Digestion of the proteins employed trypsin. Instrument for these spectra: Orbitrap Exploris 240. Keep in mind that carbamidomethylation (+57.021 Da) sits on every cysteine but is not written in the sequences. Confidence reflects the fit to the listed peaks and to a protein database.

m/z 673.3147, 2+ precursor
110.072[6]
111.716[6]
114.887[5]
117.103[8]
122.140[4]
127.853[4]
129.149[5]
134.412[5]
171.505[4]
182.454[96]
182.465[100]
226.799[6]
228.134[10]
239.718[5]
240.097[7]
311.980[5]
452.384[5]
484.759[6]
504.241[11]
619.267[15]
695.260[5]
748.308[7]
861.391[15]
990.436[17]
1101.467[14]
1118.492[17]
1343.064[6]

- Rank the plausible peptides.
  VQQELEDAEER
P(correct): 0.99

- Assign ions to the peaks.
  m/z 228.134: b2
m/z 504.241: y4
m/z 619.267: y5
m/z 748.308: y6
m/z 861.391: y7
m/z 990.436: y8
m/z 1101.467: y9-NH3
m/z 1118.492: y9

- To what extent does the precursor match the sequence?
  Compared with the calculated m/z (673.3151), the error amounts to -0.7 ppm.